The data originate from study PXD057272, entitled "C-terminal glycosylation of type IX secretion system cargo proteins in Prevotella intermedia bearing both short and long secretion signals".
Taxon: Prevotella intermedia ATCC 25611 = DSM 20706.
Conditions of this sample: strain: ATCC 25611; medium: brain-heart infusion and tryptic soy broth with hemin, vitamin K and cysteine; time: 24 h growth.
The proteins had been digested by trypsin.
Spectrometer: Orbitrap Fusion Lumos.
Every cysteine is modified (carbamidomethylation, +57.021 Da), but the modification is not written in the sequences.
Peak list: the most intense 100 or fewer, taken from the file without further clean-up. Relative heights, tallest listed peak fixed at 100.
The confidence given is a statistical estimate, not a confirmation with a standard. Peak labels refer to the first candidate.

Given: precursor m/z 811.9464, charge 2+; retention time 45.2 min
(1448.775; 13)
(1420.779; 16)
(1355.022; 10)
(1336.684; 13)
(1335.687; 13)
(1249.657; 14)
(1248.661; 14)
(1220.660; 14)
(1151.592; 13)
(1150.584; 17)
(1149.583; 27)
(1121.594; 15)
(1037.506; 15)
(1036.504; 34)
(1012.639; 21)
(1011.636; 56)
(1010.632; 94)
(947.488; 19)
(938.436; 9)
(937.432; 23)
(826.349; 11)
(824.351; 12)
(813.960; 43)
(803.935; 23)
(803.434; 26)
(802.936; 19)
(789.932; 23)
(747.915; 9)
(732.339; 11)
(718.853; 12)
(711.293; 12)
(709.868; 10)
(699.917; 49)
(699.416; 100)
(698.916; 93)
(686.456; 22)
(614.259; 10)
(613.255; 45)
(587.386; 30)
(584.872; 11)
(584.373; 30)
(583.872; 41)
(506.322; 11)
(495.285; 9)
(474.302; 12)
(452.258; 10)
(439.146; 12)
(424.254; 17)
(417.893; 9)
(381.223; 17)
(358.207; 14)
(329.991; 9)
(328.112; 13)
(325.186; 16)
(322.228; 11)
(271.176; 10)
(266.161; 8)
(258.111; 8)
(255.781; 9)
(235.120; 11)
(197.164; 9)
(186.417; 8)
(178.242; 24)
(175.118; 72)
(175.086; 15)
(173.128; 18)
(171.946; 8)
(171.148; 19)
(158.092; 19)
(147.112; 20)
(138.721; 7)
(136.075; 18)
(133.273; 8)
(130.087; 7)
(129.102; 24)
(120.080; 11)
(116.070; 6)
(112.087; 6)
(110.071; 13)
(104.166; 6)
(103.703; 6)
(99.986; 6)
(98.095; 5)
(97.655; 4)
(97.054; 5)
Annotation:
175.118	y1 +R
474.302	y4 +VSL
587.386	y5 +L
686.456	y6 +V
1010.632	y9 +PNL
583.872	y10++ +R
698.916	y12++ +TE
328.112	b3 +(-18.01)-EDT
613.255	b5 +ER
824.351	b7 +PN
937.432	b8 +L
1036.504	b9 +V
1149.583	b10 +L
1248.661	b11 +V
1335.687	b12 +S
1448.775	b13 +L
158.092	y1-NH3
271.176	y2-NH3
358.207	y3-NH3
747.915	y13-NH3++
439.146	b4-H2O
1121.594	a10
1220.660	a11
1420.779	a13
802.936	precursor-H2O++
803.434	precursor-NH3++
325.186	internal-PNL
424.254	internal-PNLV
112.087	immonium R-NH3
584.373	y10++ iso1
584.872	y10++ iso2
614.259	b5 iso1
699.416	y12++ iso1
699.917	y12++ iso2
803.935	precursor-NH3++ iso1
938.436	b8 iso1
1011.636	y9 iso1
1012.639	y9 iso2
1037.506	b9 iso1
1150.584	b10 iso1
1151.592	b10 iso2
1249.657	b11 iso1
1336.684	b12 iso1
Candidate sequences:
1. (-18.01)-EDTERPNLVLVSLR [65%]